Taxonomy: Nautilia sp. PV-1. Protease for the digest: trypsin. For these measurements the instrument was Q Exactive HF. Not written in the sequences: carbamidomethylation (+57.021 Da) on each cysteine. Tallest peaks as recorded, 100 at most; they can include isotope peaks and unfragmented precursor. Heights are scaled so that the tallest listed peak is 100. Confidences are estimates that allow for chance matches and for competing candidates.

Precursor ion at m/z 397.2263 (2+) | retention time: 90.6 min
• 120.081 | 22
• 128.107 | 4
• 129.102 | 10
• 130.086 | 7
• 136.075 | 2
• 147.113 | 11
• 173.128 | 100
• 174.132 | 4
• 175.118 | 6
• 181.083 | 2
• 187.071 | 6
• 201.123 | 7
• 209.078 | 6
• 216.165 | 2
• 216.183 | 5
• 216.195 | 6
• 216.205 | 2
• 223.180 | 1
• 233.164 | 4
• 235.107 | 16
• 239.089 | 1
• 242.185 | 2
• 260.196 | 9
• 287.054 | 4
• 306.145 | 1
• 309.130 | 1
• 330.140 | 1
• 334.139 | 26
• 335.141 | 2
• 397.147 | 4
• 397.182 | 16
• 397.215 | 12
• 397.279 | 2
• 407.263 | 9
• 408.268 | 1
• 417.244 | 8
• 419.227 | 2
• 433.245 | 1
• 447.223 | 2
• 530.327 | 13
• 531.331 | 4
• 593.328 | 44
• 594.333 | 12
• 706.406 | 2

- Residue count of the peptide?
  It has 7 residues.

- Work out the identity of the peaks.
  y1 at 147.113, y2 at 260.196, y3 at 407.263, y5 at 593.328, y6 at 706.406, b2 at 201.123, y1-H2O at 129.102, y1-NH3 at 130.086, y2-H2O at 242.185, a2 at 173.128, int. GE at 187.071, int. GEF at 334.139, int. LGEF at 447.223, imm. F at 120.081, a2 iso1 at 174.132, int. GEF iso1 at 335.141, y3 iso1 at 408.268, y5 iso1 at 594.333

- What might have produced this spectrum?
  {"SLGEFLK": "95%"}